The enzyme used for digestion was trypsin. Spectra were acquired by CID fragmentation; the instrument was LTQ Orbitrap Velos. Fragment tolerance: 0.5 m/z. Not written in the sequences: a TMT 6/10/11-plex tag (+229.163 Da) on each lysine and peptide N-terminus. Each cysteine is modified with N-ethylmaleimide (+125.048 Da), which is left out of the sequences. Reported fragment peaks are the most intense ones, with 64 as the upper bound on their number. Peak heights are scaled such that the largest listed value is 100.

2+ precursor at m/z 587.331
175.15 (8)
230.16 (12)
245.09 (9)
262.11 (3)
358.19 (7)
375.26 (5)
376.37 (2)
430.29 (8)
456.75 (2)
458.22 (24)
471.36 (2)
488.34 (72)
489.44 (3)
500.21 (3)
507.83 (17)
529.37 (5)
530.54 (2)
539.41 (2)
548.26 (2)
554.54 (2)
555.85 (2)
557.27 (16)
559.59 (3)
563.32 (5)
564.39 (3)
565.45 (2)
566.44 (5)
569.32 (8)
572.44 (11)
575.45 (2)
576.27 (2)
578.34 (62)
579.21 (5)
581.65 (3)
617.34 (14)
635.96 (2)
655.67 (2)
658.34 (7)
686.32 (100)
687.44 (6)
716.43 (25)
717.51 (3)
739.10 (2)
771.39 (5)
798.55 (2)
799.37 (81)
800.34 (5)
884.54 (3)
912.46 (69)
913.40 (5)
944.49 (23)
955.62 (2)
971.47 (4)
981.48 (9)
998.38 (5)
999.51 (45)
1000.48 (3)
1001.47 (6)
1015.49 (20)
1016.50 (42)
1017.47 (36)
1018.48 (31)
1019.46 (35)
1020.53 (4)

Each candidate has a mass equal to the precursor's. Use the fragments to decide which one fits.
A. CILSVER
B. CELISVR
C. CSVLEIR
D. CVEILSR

(D)
The counts of b and y ions that match are 5 for A, 4 for B, 5 for C and 13 for D.

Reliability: 99%
Fragment annotation: 175.15 y1, 262.11 y2, 375.26 y3, 488.34 y4, 617.34 y5, 716.43 y6, 458.22 b1, 557.27 b2, 686.32 b3, 799.37 b4, 912.46 b5, 999.51 b6, 245.09 y2-NH3, 358.19 y3-NH3, 471.36 y4-NH3, 981.48 b6-H2O, 430.29 a1, 529.37 a2, 658.34 a3, 771.39 a4, 884.54 a5, 578.34 precursor-H2O²⁺, 489.44 y4+i, 687.44 b3+i, 717.51 y6+i, 800.34 b4+i, 913.40 b5+i, 1000.48 b6+i